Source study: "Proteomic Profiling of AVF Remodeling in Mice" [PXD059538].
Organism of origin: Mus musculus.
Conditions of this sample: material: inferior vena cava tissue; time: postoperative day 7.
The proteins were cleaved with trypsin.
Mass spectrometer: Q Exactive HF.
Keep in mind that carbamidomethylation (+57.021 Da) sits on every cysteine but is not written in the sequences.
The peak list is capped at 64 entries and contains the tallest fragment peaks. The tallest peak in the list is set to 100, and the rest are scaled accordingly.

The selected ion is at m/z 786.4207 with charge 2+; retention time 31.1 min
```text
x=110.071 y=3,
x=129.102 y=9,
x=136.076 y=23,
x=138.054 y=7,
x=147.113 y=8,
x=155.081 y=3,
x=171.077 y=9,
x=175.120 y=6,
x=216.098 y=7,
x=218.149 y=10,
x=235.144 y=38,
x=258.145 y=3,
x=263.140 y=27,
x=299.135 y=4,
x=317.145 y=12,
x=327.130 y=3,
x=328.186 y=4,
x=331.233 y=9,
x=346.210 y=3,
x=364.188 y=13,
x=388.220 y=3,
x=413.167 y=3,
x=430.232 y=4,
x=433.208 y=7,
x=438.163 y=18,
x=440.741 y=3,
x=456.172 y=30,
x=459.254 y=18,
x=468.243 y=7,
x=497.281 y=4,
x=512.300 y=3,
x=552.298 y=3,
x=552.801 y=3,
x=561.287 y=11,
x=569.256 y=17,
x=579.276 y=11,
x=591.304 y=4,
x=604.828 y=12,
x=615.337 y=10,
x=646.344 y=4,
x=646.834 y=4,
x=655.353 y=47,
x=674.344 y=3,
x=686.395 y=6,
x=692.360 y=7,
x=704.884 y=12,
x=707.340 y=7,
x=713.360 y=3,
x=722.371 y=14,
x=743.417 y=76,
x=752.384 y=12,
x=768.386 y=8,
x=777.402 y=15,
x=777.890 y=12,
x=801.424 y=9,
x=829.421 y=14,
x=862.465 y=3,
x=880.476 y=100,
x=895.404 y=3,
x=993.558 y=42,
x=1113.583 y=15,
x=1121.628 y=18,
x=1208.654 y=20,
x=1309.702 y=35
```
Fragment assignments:
110.071 immonium H
129.102 y1-H2O
136.076 immonium Y
147.113 y1
155.081 int PG
216.098 int SQ
235.144 a2
263.140 b2
299.135 int TSQ-H2O
317.145 int TSQ
364.188 b3
430.232 int TSQI
433.208 b4-H2O
440.741 y9²⁺
459.254 y5
497.281 y10²⁺
552.801 y11-NH3²⁺
579.276 b5
604.828 y12²⁺
646.344 y13-H2O²⁺
646.834 y13-NH3²⁺
655.353 y13²⁺
674.344 b6-H2O
686.395 y7
692.360 b6
704.884 y14²⁺
713.360 b14²⁺
743.417 y8
777.402 p-H2O²⁺
801.424 a7
829.421 b7
862.465 y9-H2O
880.476 y9
993.558 y10
1113.583 b10
1121.628 y11
1208.654 y12
1309.702 y13
ID: YVTSQIHGARPGASK, probability 0.98
Modifications: none
Share of listed intensity explained: 75%
Bond coverage: 10 of 14
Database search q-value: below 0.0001
Organism: Mus musculus
Measured neutral mass: 1570.827 Da
Residues whose order the peaks leave open: A9-R10, P11-S14